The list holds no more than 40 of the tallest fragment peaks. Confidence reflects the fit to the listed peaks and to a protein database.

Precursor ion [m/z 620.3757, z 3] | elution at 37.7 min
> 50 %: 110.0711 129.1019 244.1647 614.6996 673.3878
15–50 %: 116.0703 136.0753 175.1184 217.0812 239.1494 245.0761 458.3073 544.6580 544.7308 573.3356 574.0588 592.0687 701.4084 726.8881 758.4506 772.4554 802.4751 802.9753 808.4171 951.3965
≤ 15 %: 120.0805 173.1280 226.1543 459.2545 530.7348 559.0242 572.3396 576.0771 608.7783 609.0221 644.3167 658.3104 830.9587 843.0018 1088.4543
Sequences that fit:
1) VRVWRYLKGKDLVAR (prob. 90%)
Bond coverage: 5 of 14
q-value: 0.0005
Taxon: Homo sapiens
Measured neutral mass: 1858.105 Da
Residues the ladder does not order: V1-R2, V3-K8, G9-K10, L12-A14
Peak labels: 120.0805: b_2-NH3++; 136.0753: imm Y; 175.1184: y_1; 239.1494: b_2-NH3; 458.3073: y_4; 573.3356: y_5; 614.6996: prec-NH3+++; 701.4084: b_11++; 758.4506: y_7; 802.4751: y_13++; 802.9753: y_13++ iso1; 843.0018: b_14++
Probable co-eluting peptide: DEYACRVNHVTLSQPK/3 at m/z 620.64, with 244.1647: y_2; 245.0761: b_2; 459.2545: y_4; 572.3396: y_5; 673.3878: y_6; 772.4554: y_7; 951.3965: b_8; 1088.4543: b_9

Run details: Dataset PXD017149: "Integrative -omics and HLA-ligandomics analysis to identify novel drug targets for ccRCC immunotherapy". The sample under study is from Homo sapiens. Conditions of this sample: material: tumor tissue; clinical group: clear cell renal cell carcinoma; extract: HLA class II peptides (Tü39 and L243 immunoprecipitation). Enzyme field: none; sample not digested. The spectra come from LTQ Orbitrap, and fragmentation was by HCD.